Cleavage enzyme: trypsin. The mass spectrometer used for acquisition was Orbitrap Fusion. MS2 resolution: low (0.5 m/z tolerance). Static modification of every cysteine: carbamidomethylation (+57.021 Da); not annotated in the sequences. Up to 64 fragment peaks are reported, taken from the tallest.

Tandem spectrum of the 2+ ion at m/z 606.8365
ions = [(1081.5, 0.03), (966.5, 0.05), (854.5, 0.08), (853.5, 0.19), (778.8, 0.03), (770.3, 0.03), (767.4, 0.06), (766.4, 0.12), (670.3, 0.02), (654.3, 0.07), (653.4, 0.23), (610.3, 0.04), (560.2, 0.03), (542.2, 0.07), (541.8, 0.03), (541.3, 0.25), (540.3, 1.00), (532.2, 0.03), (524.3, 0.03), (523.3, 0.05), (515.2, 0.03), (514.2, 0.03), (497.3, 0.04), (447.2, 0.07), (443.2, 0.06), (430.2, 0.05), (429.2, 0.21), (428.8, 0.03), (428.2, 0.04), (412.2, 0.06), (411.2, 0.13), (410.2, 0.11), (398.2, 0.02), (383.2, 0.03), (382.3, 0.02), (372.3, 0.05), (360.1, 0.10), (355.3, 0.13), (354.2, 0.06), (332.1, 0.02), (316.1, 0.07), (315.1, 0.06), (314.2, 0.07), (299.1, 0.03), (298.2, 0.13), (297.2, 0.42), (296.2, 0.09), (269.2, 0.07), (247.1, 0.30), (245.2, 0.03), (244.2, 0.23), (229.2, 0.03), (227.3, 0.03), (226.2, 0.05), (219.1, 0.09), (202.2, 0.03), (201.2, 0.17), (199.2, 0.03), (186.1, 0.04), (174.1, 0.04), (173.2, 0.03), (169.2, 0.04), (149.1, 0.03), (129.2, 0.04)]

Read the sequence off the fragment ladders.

The precursor's neutral mass is 1211.658 Da, given m/z 606.8365 and charge 2+.

y series read C-terminus first; origin at water plus a proton (19.018):
y2 244.2: +225.2 = a gap (could be K/Q + P, in either order)
y3 372.3: +128.1 = K/Q
y4 443.2: +70.9 = A
y5 540.3: +97.1 = P
y6 653.4: +113.1 = L/I
y7 766.4: +113.0 = L/I
y8 853.5: +87.1 = S
y9 966.5: +113.0 = L/I
y10 1081.5: +115.0 = D
From the final y ion to the whole peptide (MH+): 131.2 = M

Stepping through the b ions from the N-terminus, beginning from a proton (1.007):
b2 247.1: +246.1 = a gap (could be D + M, or F + V, or M(+15.99) + V, in either order)
b3 360.1: +113.0 = L/I
b4 447.2: +87.1 = S
b5 560.2: +113.0 = L/I
b7 770.3: +210.1 = a gap (could be L/I + P, in either order)

That gives MDLSLLPA(K/Q)<gap 225.2>; these steps do not settle the rest. Read L as L or I.

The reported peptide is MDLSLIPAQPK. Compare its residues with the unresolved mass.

- PK: calculated 225.148, observed 225.2
The whole peptide comes to 1211.658 Da, against 1211.658 measured.

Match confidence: 0.99
Peak labels: a2 at 219.1; y2-H2O at 226.2; b2-H2O at 229.2; y2 at 244.2; b2 at 247.1; a3 at 332.1; y3-H2O at 354.2; y3-NH3 at 355.3; b3 at 360.1; y3 at 372.3; b4-H2O at 429.2; y4 at 443.2; b4 at 447.2; y5-NH3 at 523.3; y5 at 540.3; y5 isotope at 541.3; b5 at 560.2; y6 at 653.4; y6 isotope at 654.3; y7 at 766.4; y7 isotope at 767.4; b7 at 770.3; y8 at 853.5; y8 isotope at 854.5; y9 at 966.5; y10 at 1081.5